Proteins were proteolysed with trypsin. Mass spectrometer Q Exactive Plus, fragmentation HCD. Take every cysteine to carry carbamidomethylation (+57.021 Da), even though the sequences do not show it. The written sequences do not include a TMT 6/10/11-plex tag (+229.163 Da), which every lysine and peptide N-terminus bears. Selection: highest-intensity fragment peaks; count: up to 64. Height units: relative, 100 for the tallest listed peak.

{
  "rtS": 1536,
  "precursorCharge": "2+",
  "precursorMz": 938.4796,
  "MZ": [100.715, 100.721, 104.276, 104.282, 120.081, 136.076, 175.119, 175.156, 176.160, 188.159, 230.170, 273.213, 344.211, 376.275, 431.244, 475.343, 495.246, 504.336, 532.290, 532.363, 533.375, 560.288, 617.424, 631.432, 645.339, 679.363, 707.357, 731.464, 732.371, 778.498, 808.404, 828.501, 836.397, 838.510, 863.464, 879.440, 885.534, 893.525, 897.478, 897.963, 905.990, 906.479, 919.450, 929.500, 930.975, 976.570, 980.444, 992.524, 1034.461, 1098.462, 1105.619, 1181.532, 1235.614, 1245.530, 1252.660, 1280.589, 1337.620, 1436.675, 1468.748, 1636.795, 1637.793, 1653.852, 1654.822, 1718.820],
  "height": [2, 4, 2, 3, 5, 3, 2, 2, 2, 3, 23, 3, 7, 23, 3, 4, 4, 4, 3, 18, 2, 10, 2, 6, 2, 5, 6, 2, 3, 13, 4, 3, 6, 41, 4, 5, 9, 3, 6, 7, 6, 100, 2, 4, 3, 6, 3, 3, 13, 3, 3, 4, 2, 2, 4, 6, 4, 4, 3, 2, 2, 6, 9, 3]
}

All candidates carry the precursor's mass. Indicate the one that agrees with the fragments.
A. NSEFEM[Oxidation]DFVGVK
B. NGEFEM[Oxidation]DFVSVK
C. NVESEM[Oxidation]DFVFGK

A fits best. Compare the matched b and y ions: 13 for A, 3 for B and 2 for C.

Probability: 99%
Fragment assignments: 376.275 = y1, 475.343 = y2, 532.363 = y3, 631.432 = y4, 778.498 = y5, 893.525 = y6, 344.211 = b1, 431.244 = b2, 560.288 = b3, 707.357 = b4, 836.397 = b5, 1098.462 = b7, 1245.530 = b8, 976.570 = y7-CH4SO, 1468.748 = y11-CH4SO, 1034.461 = b7-CH4SO, 1181.532 = b8-CH4SO, 1280.589 = b9-CH4SO, 1337.620 = b10-CH4SO, 532.290 = a3, 679.363 = a4, 808.404 = a5, 906.479 = precursor-CH4SO(2+), 120.081 = immonium F, 230.170 = whole tag